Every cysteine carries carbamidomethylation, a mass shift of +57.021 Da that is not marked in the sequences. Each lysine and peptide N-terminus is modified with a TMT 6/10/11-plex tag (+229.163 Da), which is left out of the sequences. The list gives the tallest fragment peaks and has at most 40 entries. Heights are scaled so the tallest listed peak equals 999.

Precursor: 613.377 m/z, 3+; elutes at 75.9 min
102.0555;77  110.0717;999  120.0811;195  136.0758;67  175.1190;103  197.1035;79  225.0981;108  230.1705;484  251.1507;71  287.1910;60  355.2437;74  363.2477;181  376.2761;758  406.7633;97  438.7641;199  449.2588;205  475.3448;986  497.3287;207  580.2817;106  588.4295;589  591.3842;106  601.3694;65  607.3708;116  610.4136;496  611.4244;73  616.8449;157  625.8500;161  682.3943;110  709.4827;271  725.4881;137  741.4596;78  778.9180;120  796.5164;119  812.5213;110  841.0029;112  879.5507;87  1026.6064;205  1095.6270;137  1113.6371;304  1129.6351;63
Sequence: GPLLVSTESHLVK - almost certain, 99%
Chemical formula: C78[13C]8H146N18[15N]2O23; Share of listed intensity explained: 83%; Bond coverage: 10 of 12; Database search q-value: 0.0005; Taxon: Mus musculus; Measured neutral mass: 1837.109 Da
Labelled peaks: 110.0717 H immonium, 475.3448 y2, 376.2761 y1, 588.4295 y3, 610.4136 b4, 230.1705 whole tag, 1113.6371 b9, 709.4827 b5, 497.3287 b3, 1026.6064 b8, 363.2477 y4^2+, 625.8500 b10^2+, 616.8449 b10-H2O^2+, 1095.6270 b9-H2O, 725.4881 y4, 796.5164 b6, 607.3708 precursor-H2O^3+, 682.3943 b11^2+, 812.5213 y5, 225.0981 int. SH, 406.7633 y5^2+, 879.5507 b7-H2O, 197.1035 int. SH-CO, 102.0555 E immonium, 251.1507 int. HL, 1129.6351 y8, 287.1910 b1

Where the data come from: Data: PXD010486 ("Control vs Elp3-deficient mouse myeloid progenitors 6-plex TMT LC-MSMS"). Organism(s): Mus musculus. Digestion: trypsin. Data acquired on Q Exactive.